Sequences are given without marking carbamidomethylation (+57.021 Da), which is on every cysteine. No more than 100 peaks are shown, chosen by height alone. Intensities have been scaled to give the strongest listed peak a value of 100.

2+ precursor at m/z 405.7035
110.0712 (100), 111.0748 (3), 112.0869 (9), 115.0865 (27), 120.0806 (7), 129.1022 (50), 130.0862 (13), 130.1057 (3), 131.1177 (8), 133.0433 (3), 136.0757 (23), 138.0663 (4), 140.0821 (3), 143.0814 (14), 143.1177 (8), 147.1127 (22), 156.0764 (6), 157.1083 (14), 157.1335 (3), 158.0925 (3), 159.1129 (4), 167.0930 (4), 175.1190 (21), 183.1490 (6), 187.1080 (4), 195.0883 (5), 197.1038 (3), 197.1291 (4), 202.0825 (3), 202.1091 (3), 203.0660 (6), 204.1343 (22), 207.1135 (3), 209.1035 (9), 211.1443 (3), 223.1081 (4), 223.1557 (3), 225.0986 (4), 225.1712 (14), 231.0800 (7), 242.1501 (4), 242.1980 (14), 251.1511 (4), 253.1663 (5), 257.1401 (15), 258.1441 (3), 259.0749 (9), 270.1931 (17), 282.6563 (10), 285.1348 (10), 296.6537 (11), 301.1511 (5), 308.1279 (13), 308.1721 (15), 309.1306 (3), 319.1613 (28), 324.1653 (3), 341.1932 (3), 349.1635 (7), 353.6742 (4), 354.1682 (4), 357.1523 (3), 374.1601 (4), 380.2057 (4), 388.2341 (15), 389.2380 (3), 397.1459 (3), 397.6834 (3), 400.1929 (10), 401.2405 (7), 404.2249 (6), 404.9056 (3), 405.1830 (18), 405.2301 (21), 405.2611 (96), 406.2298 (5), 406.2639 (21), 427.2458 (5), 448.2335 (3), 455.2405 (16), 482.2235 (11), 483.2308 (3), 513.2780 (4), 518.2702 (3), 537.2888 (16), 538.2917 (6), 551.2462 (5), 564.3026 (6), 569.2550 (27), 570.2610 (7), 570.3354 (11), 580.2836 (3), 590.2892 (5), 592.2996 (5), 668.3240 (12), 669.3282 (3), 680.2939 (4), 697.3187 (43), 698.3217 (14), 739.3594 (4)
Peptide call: AAVSYN(deam)GK (near certain, 99%)
Mods: deamidation on N6 | Calculated monoisotopic mass: 809.3919 Da | Precursor error: +0.6 ppm | Bond coverage: 7 of 7 | Protein's organism: Dehalobacter restrictus | Stretches of unproven order: none
Assignments: 129.10 is y1-H2O, 319.16 is y3, 115.09 is a2, 569.26 is y5, 136.08 is imm Y, 147.11 is y1, 204.13 is y2, 143.08 is b2, 130.09 is y1-NH3, 668.32 is y6, 482.22 is y4, 285.13 is y5++, 570.26 is y5 M+1, 301.15 is y3-H2O, 551.25 is y5-H2O, 187.11 is y2-NH3, 739.36 is y7, 242.15 is b3, 483.23 is y4 M+1, 669.33 is y6 M+1, 258.14 is internal-AVS, 130.11 is y1-H2O M+1

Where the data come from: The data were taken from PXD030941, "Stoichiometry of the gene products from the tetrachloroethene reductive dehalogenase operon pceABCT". Sample species: Dehalobacter restrictus. The digesting enzyme was trypsin. Which instrument and fragmentation? Orbitrap Exploris 480 and HCD.